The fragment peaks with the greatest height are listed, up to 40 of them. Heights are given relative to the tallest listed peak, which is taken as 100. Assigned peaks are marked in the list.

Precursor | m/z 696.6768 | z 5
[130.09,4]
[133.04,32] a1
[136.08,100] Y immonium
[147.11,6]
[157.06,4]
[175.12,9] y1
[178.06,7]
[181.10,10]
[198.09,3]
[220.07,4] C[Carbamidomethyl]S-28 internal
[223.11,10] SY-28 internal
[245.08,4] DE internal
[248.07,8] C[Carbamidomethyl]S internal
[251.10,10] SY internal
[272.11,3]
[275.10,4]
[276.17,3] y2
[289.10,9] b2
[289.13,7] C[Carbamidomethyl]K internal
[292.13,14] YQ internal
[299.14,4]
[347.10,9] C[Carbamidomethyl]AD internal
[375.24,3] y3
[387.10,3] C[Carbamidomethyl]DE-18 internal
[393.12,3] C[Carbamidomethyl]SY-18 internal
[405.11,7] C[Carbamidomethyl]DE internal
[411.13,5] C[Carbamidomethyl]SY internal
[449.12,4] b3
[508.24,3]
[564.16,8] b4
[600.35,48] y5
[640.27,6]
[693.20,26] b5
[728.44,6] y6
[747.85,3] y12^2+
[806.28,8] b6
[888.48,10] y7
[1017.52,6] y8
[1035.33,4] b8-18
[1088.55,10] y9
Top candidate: C[Carbamidomethyl]QC[Carbamidomethyl]DELC[Carbamidomethyl]SYYQSC[Carbamidomethyl]C[Carbamidomethyl]ADYQAEC[Carbamidomethyl]KPQVTR
Match confidence: 99%
Mods: carbamidomethylation on C1, carbamidomethylation on C3, carbamidomethylation on C7, carbamidomethylation on C13, carbamidomethylation on C14 and carbamidomethylation on C21; Chemical formula: C139H211N41O52S6; Calculated monoisotopic mass: 3478.3451 Da; Explained intensity: 87%; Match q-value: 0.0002; Protein: Vitronectin (VTN, F6V881); Measured neutral mass: 3478.348 Da

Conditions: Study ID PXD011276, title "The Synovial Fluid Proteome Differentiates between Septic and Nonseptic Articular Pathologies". This sample is of Equus caballus origin. Sample conditions: material: synovial fluid; health: osteochondrosis; extract: ProteoMiner low-abundance protein enrichment, on-bead tryptic digest. Cleaved with trypsin. Instrument for these spectra: Q Exactive.